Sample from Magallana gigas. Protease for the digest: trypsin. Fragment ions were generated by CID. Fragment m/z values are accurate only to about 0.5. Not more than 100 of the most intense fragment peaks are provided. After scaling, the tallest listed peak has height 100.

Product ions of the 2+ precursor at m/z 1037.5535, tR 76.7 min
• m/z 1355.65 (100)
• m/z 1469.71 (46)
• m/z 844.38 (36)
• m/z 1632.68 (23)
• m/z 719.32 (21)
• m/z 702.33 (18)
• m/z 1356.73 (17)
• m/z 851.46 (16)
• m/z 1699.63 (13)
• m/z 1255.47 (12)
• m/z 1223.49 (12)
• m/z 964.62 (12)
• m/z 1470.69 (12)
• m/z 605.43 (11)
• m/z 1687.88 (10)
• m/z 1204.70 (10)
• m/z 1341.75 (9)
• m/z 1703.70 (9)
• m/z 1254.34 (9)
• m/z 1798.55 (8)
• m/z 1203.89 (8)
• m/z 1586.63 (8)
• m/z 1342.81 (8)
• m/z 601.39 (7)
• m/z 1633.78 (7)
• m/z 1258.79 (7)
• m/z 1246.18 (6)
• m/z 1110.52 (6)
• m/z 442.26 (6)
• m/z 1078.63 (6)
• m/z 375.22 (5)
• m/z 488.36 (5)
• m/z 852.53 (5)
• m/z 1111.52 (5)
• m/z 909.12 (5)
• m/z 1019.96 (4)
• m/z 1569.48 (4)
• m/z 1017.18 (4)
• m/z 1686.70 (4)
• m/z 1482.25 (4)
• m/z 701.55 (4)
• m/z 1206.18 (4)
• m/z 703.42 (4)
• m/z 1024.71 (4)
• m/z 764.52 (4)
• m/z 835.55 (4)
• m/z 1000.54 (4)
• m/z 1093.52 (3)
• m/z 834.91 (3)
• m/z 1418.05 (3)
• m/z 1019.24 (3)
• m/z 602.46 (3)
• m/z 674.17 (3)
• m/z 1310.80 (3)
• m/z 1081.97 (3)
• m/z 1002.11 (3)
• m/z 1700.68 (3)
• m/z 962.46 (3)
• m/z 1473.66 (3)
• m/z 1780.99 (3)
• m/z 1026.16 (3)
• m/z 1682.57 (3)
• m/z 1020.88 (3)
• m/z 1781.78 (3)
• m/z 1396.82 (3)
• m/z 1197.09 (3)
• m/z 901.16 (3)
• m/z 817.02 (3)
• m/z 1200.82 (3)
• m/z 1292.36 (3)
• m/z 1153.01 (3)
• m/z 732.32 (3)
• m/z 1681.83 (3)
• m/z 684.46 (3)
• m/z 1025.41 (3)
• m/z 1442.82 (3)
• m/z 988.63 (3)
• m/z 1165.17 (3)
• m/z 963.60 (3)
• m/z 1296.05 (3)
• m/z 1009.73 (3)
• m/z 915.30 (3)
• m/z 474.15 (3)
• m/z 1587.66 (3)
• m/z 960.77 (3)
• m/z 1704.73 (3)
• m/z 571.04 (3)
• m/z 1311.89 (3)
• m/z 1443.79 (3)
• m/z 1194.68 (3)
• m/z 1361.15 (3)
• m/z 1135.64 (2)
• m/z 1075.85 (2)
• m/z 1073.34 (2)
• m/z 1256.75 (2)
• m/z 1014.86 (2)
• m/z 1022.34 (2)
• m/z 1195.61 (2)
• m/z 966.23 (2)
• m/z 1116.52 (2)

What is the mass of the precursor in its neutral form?
Result 2073.092 Da; calc: (m/z − 1.00728) × 2.

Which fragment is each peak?
- y3, 375.22
- y4, 488.36
- y5, 601.39
- y6, 764.52
- y7, 851.46
- y8, 964.62
- y11, 1355.65
- y12, 1469.71
- y13, 1632.68
- y14, 1703.70
- b5, 442.26
- b6, 605.43
- b7, 719.32
- b10, 1110.52
- b11, 1223.49
- b13, 1473.66
- b14, 1586.63
- b15, 1699.63
- y14-17, 1686.70
- b7-17, 702.33
- b15-18, 1681.83
- y5 iso1, 602.46
- b7-17 iso1, 703.42
- y11 iso1, 1356.73
- y12 iso1, 1470.69
- b14 iso1, 1587.66
- y13 iso1, 1633.78
- b15 iso1, 1700.68
- y14 iso1, 1704.73

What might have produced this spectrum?
#1 AADIAYNPFFLSYIIVEK (99%)

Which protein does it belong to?
Xaa-Pro aminopeptidase 1 (A0A8W8J6N4), residues 275 to 292; it is shared, with other genes numbering 4.

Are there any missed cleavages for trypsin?
No site was missed.

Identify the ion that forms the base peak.
The ion y11 gives the peak at m/z 1355.65; it corresponds to the last 11 residues (PFFLSYIIVEK), charge 1+.